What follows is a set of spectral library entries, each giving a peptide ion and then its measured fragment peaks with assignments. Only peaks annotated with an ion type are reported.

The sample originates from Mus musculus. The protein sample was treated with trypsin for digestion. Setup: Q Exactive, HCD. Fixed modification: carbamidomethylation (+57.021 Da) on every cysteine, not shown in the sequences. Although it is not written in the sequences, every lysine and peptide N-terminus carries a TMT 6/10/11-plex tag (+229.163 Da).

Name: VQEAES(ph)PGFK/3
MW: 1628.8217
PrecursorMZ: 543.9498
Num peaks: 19
120.081 19 immonium F
155.082 5 internal PG
230.171 100 intact tag
301.244 20 a1
329.239 39 b1
339.214 5 y4 2+
376.276 79 y1
429.304 5 a2
457.298 44 b2
523.345 36 y2
558.346 24 a3
580.367 64 y3
586.341 82 b3
629.385 11 a4
657.378 37 b4
677.418 7 y4
758.426 4 a5
786.421 6 b5
855.443 8 b6-H3PO4
Confidence: 99%

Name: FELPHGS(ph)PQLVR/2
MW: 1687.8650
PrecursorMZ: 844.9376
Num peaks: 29
120.081 6 immonium F
158.093 5 y1-NH3
175.119 29 y1
226.119 13 internal PQ
230.171 98 intact tag
235.119 7 internal PH
274.187 5 y2
339.203 11 internal PQL
349.245 16 a1
377.239 28 b1
387.273 4 y3
478.287 28 a2
490.266 7 b7-H3PO4 2+
506.283 100 b2
538.791 6 b8-H3PO4 2+
591.372 19 a3
602.821 12 b9-H3PO4 2+
612.384 44 y5
619.367 47 b3
681.405 6 y6-H3PO4
716.418 6 b4
738.428 9 y7-H3PO4
795.953 25 precursor-H3PO4 2+
853.479 10 b5
875.489 5 y8-H3PO4
972.539 42 y9-H3PO4
979.524 6 b7-H3PO4
1085.624 11 y10-H3PO4
1214.668 7 y11-H3PO4
Confidence: 90%

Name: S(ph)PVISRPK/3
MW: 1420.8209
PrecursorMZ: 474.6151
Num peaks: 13
230.171 100 intact tag
237.168 7 y2 2+
376.276 24 y1
397.170 10 b1
441.956 10 precursor-H3PO4 3+
464.811 4 y6 2+
495.314 5 b3-H3PO4
513.334 20 y7 2+
565.297 4 a3
593.291 6 b3
612.404 3 y3-NH3
699.438 9 y4-NH3
812.519 4 y5-NH3
Confidence: 99%

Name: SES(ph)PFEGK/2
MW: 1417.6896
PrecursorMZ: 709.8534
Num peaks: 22
120.081 3 immonium F
230.171 100 intact tag
289.208 12 a1
317.203 22 b1
374.171 2 internal PFE
376.276 13 y1
418.250 21 a2
428.235 3 b2-H2O
433.298 40 y2
446.246 28 b2
515.267 61 b3-H3PO4
544.331 4 y3-H2O
562.341 15 y3
612.320 3 b4-H3PO4
660.865 43 precursor-H3PO4 2+
759.388 5 b5-H3PO4
788.454 2 y5-H2O
806.462 38 y5
875.483 8 y6-H3PO4
888.430 8 b6-H3PO4
945.454 3 b7-H3PO4
1004.527 5 y7-H3PO4
Confidence: 99%

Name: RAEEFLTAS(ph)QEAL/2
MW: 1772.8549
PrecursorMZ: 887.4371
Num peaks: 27
120.081 26 immonium F
132.102 34 y1
203.140 16 y2
230.171 100 intact tag
386.272 21 b1
488.278 50 b6 2+
529.796 53 b7-H2O 2+
538.802 45 b7 2+
569.326 14 b3-NH3
574.320 16 b8 2+
586.353 27 b3
608.832 51 b9-H3PO4 2+
672.860 40 b10-H3PO4 2+
687.399 17 a4
698.368 40 b4-NH3
715.395 60 b4
737.381 22 b11-H3PO4 2+
834.469 30 a5
845.437 40 b5-NH3
862.463 44 b5
947.553 59 a6
958.523 16 b6-NH3
975.548 41 b6
1048.601 23 a7
1058.587 22 b7-H2O
1076.599 23 b7
1216.654 18 b9-H3PO4
Confidence: 99%